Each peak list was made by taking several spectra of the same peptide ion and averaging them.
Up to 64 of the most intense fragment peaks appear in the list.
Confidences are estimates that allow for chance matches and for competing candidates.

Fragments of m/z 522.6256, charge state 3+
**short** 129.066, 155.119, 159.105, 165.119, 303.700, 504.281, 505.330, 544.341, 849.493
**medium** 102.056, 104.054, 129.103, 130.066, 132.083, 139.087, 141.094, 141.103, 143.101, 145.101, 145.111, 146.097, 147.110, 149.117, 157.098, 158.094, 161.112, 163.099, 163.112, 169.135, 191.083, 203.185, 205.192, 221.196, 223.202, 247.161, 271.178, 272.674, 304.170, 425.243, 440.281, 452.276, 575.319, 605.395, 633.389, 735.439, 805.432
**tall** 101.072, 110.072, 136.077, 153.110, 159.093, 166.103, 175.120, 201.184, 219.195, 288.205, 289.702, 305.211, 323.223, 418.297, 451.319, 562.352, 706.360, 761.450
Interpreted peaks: [(175.12, "y1"), (288.21, "y2"), (504.28, "y4"), (575.32, "y5"), (706.36, "y6"), (805.43, "y7"), (418.30, "b1"), (505.33, "b2"), (562.35, "b3"), (633.39, "b4"), (761.45, "b5"), (158.09, "y1-NH3"), (271.18, "y2-NH3"), (544.34, "b3-H2O"), (605.40, "a4"), (101.07, "Q immonium"), (104.05, "M immonium"), (305.21, "cleaved tag")]
Match: (itraq8)-LSGAQVMATDLR
Match confidence: 99%
Modifications: an iTRAQ 8-plex tag on the N-terminus | Chemical formula: C59[13C]7H116N19[15N]O21S | Matched intensity: 33% | Source protein: UDP-N-acetylglucosamine 1-carboxyvinyltransferase (murA, P0A749) | Organism: Escherichia coli | Stretches of unproven order: T9-D10

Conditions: This sample is of Escherichia coli origin. The method of fragmentation was HCD.